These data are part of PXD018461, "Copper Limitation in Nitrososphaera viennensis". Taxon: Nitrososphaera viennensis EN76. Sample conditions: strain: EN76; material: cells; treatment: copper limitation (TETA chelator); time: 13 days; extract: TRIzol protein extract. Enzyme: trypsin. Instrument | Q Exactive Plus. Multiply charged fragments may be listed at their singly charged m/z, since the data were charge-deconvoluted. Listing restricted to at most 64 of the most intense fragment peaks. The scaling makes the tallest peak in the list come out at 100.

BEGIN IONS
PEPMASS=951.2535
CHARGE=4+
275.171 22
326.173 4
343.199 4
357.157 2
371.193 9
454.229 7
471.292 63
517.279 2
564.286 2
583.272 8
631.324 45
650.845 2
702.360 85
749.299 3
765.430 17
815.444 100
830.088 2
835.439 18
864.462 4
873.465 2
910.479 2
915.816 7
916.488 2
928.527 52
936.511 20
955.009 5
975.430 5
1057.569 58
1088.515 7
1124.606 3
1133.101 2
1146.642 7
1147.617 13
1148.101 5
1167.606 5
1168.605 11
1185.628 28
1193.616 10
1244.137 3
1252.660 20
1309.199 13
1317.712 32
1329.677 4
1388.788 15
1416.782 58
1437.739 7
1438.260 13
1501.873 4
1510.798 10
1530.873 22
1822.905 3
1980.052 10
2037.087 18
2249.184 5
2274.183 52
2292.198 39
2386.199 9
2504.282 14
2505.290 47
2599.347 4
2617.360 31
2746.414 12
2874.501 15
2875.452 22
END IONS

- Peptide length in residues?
  Residue count: 37.

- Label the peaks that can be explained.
  - y_3, 275.171
- internal-PDI, 326.173
- internal-C[+57.0215]PV, 357.157
- internal-IQE, 371.193
- internal-PDIQ, 454.229
- y_5, 471.292
- b_8++, 517.279
- internal-PDIQE, 583.272
- y_6, 631.324
- b_11-NH3++, 650.845
- y_7, 702.360
- b_13++, 765.430
- y_8, 815.444
- b_25+++, 835.439
- b_27+++, 915.816
- y_9, 928.527
- b_7, 936.511
- b_18++, 955.009
- y_10, 1057.569
- b_9, 1146.642
- y_11-H2O, 1167.606
- y_11-NH3, 1168.605
- y_11, 1185.628
- y_25++, 1193.616
- b_25-NH3++, 1244.137
- b_25++, 1252.660
- b_26++, 1309.199
- b_11, 1317.712
- a_12, 1388.788
- b_12, 1416.782
- b_28++, 1437.739
- y_14, 1510.798
- y_18, 1822.905
- b_19, 1980.052
- b_20, 2037.087
- b_23-H2O, 2274.183
- b_23, 2292.198
- y_25, 2386.199
- b_25, 2504.282
- y_27, 2599.347
- b_26, 2617.360
- b_28, 2874.501

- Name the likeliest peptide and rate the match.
  KPYRFPFPLGNVLGGGAHAGPGTPDIQEILAC[+57.0215]PVGAK
Confidence: 99%
Could also be: n/a

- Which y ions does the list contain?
  y3, y5, y6, y7, y8, y9, y10, y11, y14, y18, y25 and y27.

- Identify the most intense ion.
  That's y_8 at m/z 815.444, in other words the last 8 residues (LACPVGAK), charge 1+.

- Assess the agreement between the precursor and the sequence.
  The error is +0.6 ppm relative to the theoretical m/z of 951.2529.